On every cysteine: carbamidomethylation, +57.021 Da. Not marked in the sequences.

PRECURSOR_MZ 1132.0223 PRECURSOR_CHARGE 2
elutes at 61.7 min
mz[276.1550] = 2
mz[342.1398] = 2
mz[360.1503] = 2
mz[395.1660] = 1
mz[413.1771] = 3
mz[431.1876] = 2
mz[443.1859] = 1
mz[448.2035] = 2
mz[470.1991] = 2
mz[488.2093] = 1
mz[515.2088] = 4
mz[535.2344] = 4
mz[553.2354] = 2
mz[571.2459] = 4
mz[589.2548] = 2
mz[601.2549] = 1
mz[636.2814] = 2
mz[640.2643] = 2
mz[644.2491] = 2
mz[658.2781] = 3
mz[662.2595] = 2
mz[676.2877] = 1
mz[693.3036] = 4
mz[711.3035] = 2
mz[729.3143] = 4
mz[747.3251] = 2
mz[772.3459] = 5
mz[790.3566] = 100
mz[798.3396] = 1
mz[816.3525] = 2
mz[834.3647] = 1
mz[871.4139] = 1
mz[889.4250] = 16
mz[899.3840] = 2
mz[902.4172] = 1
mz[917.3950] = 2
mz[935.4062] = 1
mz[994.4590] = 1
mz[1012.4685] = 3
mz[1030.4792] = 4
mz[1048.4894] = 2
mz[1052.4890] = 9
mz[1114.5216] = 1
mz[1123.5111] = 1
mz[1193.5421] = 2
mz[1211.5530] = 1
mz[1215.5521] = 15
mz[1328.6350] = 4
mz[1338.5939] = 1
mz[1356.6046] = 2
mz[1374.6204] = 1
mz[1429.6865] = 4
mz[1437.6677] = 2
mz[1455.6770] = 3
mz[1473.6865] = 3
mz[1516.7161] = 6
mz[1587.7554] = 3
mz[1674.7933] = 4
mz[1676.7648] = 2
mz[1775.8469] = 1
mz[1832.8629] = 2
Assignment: GASGSAGTSASTIYYVPGTSGDEK (99%)
Chemical formula: C95H147N25O39 | Theoretical neutral mass: 2262.0288 Da | Precursor error: +0.6 ppm | Bond coverage: 17 of 23 | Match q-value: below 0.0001 | Precursor neutral mass: 2262.030 Da
Peak identities: y8 at 790.3566, y9 at 889.4250, y11 at 1215.5521, y10 at 1052.4890, y14 at 1516.7161, y8-H2O at 772.3459, y12 at 1328.6350, y5 at 535.2344, b8-H2O at 571.2459, internal-PGTSGD at 515.2088, y13 at 1429.6865, y7 at 693.3036, b13-H2O at 1030.4792, y16 at 1674.7933, b10-H2O at 729.3143, b16-H2O at 1455.6770, b6-H2O at 413.1771, y15 at 1587.7554, b16 at 1473.6865, b9-H2O at 658.2781, y18 at 1832.8629, y4 at 448.2035, b12-H2O at 917.3950, b10 at 747.3251, b14-H2O at 1193.5421, b11-H2O at 816.3525, b6 at 431.1876, b15-H2O at 1356.6046, y6 at 636.2814, b13 at 1048.4894, b5-H2O at 342.1398, b8 at 589.2548, y2 at 276.1550, b7-H2O at 470.1991, b5 at 360.1503, p-NH3(2+) at 1123.5111, b11 at 834.3647, b15 at 1374.6204, b14 at 1211.5530, b9 at 676.2877, b7 at 488.2093, b12 at 935.4062, y17 at 1775.8469, y9-H2O at 871.4139

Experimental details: Cleaved with trypsin. For these measurements the instrument was Orbitrap Exploris 480 and fragmentation was done by HCD.